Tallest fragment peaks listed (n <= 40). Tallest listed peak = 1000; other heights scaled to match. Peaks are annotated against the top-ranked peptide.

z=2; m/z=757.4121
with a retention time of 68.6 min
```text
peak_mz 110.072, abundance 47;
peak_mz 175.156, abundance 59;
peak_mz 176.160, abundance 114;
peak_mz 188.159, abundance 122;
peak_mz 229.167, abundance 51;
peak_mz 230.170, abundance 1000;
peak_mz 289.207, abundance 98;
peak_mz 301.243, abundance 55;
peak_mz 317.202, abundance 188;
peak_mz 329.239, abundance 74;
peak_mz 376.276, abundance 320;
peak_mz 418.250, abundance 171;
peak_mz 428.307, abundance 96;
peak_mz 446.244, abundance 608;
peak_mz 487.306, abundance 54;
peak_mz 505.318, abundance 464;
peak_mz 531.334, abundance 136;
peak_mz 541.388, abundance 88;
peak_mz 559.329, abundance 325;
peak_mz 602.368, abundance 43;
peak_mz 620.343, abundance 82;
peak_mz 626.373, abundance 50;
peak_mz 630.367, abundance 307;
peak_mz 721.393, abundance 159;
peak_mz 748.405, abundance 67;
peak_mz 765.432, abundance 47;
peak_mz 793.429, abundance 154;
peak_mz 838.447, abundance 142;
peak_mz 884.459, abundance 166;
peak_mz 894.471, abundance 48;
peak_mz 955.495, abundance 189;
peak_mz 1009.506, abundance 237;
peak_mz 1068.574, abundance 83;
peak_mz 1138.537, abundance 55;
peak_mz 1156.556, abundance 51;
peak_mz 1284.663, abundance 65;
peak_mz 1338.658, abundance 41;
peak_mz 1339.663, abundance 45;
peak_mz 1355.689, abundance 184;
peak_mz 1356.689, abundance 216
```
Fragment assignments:
y1 +K(tmt) 376.276
y2 +E 505.318
y3 +D 620.343
y4 +T 721.393
y5 +Y 884.459
y6 +A 955.495
y7 +I 1068.574
b1 +(tmt)-S 317.202
b2 +E 446.244
b3 +I 559.329
b4 +A 630.367
b5 +Y 793.429
b6 +T 894.471
b7 +D 1009.506
b8 +E 1138.537
y2-H2O 487.306
a1 289.207
a2 418.250
a3 531.334
a4 602.368
a5 765.432
precursor-H2O 2+ 748.405
cleaved tag 230.170
Top hit: (tmt)-SEIAYTDEK(tmt) (confidence 0.99)
Modifications: a TMT 6/10/11-plex tag on the N-terminus and a TMT 6/10/11-plex tag on K9; Molecular formula: C61[13C]8H110N12[15N]2O23; Mass error: +1.3 ppm; Explained intensity: 77%; Observed mass: 1512.810 Da; Order not fixed by the main ion series: none

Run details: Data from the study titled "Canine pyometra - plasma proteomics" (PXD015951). The sample material stems from Canis lupus familiaris. Recorded for this sample: material: blood plasma. Protease used: trypsin. Analysis was carried out on Q Exactive Plus.